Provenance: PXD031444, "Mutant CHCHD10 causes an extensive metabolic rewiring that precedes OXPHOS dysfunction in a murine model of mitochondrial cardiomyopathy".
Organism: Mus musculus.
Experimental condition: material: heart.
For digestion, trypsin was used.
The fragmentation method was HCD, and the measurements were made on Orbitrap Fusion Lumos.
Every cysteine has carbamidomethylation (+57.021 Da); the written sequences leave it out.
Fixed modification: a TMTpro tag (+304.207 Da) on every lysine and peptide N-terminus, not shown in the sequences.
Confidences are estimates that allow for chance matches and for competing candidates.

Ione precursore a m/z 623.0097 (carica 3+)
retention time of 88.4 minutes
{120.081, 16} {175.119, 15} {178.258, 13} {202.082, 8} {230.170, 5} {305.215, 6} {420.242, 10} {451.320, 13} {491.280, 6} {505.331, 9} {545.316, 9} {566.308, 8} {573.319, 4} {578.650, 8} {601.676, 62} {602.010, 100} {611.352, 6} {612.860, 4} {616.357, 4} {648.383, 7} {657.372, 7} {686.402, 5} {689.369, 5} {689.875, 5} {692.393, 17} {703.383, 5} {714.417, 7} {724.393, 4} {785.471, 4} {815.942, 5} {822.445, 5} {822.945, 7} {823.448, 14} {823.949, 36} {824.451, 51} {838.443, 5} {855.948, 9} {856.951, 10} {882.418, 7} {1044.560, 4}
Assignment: DALREEVLM[+15.9949]LMAR, probability 80%; alternatively DALREEVLMLM[+15.9949]AR, probability 10%
Too few site-determining ions to place the modification firmly.
Protein's organism: Mus musculus
Peaks accounted for for the first candidate:
- 175.119: y1
- 305.215: cleaved tag
- 420.242: b1
- 491.280: b2
- 573.319: y5-64
- 601.676: precursor-64^3
- 602.010: precursor-64^3 isotope
- 686.402: y6-64
- 689.369: b9^2
- 689.875: b9^2 isotope
- 692.393: y12-64^2
- 724.393: y12^2
- 785.471: y7-64
- 838.443: b12-17^2